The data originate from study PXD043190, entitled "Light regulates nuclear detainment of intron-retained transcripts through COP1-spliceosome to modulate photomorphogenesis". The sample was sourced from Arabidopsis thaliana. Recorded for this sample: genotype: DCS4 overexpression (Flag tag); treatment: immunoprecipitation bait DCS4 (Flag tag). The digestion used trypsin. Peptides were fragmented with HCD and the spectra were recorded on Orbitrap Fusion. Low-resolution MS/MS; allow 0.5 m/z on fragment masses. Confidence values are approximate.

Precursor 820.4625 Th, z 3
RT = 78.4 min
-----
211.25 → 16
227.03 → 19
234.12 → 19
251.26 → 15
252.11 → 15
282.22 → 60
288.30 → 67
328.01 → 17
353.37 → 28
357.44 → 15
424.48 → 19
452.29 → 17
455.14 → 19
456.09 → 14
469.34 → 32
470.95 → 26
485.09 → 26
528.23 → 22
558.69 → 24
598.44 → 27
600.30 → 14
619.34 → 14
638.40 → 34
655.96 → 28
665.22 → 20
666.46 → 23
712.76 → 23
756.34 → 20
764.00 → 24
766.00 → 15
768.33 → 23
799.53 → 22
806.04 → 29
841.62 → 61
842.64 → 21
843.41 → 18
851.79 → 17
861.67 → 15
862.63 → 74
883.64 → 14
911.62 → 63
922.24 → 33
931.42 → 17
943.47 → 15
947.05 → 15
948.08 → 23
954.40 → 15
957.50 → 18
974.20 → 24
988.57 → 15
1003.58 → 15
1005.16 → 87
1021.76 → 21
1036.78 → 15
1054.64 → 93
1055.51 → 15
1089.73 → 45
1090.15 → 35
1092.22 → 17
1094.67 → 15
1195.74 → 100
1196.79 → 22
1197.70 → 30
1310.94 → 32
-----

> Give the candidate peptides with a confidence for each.
APLAVDAVLSVIDPEKPEIVDLR (confidence 0.99)

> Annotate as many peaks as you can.
  1195.74 y10
  288.30 y2
  911.62 y16 2+
  841.62 y7
  282.22 b3
  1089.73 y20 2+
  638.40 b7
  1310.94 y11
  469.34 b10 2+ or y12-H2O 3+
  655.96 y11 2+
  353.37 b4
  598.44 y5-NH3 or y10 2+
  712.76 y12 2+
  1196.79 y10 M+1
  842.64 y7 M+1
  452.29 b5
  947.05 y17 2+
  1036.78 b11

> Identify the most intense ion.
It is y10 at m/z 1195.74: the last 10 residues (PEKPEIVDLR), charge 1+.

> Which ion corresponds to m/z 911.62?
m/z 911.62 corresponds to y16 2+, i.e. the last 16 residues (VLSVIDPEKPEIVDLR), charge 2+.

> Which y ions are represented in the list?
y2, y7, y10, y11, y12, y16, y17 and y20.